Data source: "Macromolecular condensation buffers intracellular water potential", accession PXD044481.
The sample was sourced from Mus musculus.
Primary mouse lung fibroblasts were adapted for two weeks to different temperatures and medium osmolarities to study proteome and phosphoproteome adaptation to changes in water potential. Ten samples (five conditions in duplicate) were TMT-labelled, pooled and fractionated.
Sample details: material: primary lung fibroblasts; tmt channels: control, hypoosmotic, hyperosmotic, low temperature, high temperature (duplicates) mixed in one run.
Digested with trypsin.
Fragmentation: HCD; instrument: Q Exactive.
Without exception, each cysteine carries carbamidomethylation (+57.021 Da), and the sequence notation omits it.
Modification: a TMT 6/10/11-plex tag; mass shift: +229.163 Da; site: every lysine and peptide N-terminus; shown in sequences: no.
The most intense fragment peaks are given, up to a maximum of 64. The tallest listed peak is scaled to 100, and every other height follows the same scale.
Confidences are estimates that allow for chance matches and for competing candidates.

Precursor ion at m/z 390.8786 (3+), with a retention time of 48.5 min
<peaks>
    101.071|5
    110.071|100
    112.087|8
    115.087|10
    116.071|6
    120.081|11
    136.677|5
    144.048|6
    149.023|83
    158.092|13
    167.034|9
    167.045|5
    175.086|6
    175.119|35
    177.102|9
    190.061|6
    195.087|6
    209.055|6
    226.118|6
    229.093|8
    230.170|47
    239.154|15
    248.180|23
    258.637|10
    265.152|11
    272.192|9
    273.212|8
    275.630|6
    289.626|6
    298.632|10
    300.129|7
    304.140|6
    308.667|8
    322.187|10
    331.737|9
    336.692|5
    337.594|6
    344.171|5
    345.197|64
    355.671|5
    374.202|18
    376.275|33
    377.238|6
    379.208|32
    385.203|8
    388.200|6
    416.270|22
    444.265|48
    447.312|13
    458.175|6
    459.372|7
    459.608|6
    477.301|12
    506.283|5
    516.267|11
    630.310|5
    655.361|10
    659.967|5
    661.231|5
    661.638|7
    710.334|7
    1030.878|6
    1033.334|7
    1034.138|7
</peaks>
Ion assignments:
ion	m/z
y1	175.119
y2	322.187
y3	379.208
y4	516.267
y4^2	258.637
y5	630.310
b1	345.197
b2	444.265
b4	655.361
y1-NH3	158.092
y6-NH3	710.334
y6-NH3^2	355.671
b5-NH3^2	388.200
a2	416.270
p-NH3^3	385.203
HG internal	195.087
immonium H	110.071
immonium R-NH3	112.087
immonium F	120.081
cleaved tag	230.170
Possible peptides:
1) DVPNHGFR (prob. 0.99)
Modified residues: only the fixed ones; Chemical formula: C49[13C]4H80N15[15N]O14; Monoisotopic mass: 1169.6144 Da; Mass error: -0.4 ppm; Share of listed intensity explained: 51%; Protein match: MBT domain-containing protein 1 (Mbtd1, Q6P5G3); Taxon: Mus musculus; Precursor neutral mass: 1169.614 Da; Order not fixed by the main ion series: none